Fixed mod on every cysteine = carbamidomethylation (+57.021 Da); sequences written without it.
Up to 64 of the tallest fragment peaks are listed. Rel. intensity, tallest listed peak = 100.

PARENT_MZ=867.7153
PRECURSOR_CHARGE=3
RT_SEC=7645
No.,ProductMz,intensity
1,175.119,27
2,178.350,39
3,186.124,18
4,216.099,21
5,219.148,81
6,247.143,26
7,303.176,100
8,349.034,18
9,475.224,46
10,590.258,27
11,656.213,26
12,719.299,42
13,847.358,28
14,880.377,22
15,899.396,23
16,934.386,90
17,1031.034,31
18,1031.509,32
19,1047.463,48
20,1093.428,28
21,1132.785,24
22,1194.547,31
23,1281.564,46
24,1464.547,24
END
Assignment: FVEDGSLDDNVESFLSQEDGDQR, probability 0.99
Theoretical neutral mass: 2600.1150 Da
Error: +3.5 ppm
Share of listed intensity explained: 68%
Bond coverage: 11 of 22
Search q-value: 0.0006
Peaks accounted for:
  175.12 y1
  216.10 internal SQ
  219.15 a2
  247.14 b2
  303.18 y2
  475.22 y4
  590.26 y5
  719.30 y6
  847.36 y7
  934.39 y8
  1047.46 y9
  1194.55 y10
  1281.56 y11

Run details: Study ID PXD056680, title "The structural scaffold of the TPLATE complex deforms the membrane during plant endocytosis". The sample is from Arabidopsis thaliana. Peptides were generated by digestion with trypsin.